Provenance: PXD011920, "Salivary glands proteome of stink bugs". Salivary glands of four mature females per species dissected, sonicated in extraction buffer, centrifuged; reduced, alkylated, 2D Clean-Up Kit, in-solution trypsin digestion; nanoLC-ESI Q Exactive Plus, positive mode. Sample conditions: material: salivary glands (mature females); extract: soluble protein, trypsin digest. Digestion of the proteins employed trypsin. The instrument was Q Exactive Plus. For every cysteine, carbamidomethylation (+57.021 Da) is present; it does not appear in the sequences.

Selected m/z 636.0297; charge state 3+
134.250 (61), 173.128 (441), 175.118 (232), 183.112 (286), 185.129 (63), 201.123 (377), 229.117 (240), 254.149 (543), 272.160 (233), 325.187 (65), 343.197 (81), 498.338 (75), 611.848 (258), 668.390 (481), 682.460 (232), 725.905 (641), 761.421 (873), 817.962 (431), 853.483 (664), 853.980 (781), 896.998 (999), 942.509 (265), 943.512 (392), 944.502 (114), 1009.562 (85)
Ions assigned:
- 173.128: a2
- 175.118: y1
- 183.112: b2-H2O
- 185.129: internal AL
- 201.123: b2
- 229.117: internal DL
- 254.149: b3-H2O
- 272.160: b3
- 343.197: internal SALA
- 498.338: y4
- 611.848: y11^2
- 668.390: y12^2
- 682.460: y6
- 725.905: y13^2
- 761.421: y14^2
- 817.962: y15^2
- 853.483: y16^2
- 853.980: y16^2 13C
- 896.998: y17^2
- 1009.562: y9
Best match: ISALADLGRPDDAIPLLR
Probability correct: 99%
Modified residues: none
Formula: C84H144N24O26
Precursor error: -0.6 ppm
Matched intensity: 90%
Bond coverage: 11 of 17
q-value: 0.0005
Measured neutral mass: 1905.067 Da
Order not fixed by the main ion series: G8-R9, P10-D12, A13-I14, P15-L17